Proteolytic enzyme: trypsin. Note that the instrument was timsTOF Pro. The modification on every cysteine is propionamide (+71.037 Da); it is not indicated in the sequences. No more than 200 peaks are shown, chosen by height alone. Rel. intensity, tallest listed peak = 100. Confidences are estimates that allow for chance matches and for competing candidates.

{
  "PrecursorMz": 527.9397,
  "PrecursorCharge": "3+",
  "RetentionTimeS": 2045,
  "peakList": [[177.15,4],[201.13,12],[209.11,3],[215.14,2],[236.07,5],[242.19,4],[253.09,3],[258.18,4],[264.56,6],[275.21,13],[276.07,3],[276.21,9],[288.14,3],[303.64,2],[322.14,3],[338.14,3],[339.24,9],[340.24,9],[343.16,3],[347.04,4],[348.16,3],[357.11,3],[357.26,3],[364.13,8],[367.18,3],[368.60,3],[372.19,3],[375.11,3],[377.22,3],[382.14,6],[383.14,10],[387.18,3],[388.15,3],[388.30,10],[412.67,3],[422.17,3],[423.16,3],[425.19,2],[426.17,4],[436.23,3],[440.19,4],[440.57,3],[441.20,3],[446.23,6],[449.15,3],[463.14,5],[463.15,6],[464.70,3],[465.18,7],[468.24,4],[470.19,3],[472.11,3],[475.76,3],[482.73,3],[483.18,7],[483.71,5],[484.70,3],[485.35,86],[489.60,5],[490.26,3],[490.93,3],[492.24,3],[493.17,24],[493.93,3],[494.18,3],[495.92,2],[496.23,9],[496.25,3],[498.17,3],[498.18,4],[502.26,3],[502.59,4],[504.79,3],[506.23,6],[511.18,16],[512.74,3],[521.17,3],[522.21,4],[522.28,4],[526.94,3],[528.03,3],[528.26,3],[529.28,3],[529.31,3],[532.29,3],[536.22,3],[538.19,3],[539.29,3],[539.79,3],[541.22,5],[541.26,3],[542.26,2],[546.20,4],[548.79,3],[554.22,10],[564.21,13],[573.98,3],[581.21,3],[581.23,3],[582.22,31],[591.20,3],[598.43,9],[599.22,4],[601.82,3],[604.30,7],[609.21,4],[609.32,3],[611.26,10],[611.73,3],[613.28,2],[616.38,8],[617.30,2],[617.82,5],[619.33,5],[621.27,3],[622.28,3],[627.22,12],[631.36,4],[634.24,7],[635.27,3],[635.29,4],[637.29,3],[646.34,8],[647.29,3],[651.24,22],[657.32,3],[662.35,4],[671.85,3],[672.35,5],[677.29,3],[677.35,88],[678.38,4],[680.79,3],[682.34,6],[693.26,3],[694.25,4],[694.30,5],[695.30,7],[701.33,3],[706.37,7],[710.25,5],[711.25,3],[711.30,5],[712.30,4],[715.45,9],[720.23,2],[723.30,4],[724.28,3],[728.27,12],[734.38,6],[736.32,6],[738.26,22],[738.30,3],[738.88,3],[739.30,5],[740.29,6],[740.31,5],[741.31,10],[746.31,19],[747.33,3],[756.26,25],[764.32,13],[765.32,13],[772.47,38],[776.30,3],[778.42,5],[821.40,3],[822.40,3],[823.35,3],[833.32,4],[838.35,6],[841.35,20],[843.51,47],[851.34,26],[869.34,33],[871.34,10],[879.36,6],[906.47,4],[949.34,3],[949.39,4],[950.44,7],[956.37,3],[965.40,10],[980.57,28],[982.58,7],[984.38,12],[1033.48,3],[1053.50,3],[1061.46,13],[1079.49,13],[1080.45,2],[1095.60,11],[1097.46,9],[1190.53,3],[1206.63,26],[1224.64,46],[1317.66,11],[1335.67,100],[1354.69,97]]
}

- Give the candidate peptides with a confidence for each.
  {"DLEEDHACIPIKK": "99%"}

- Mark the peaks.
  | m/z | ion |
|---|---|
| 201.13 | a2 |
| 209.11 | internal-HA |
| 242.19 | internal-IK |
| 253.09 | internal-DH |
| 258.18 | y2-NH3 |
| 275.21 | y2 |
| 288.14 | internal-CI |
| 364.13 | internal-EDH-H2O |
| 382.14 | internal-EDH |
| 388.30 | y3 |
| 485.35 | y4 |
| 489.60 | y12^3 |
| 496.23 | internal-HACI |
| 511.18 | internal-EEDH |
| 539.29 | y9-H2O^2 |
| 539.79 | y9-H2O^2+i |
| 598.43 | y5 |
| 677.35 | y11^2 |
| 711.30 | a6 |
| 712.30 | a6+i |
| 739.30 | b6 |
| 740.31 | b6+i |
| 772.47 | y6 |
| 843.51 | y7 |
| 980.57 | y8 |
| 984.38 | b8 |
| 1095.60 | y9 |
| 1097.46 | b9 |
| 1206.63 | y10-H2O |
| 1224.64 | y10 |
| 1335.67 | y11-H2O |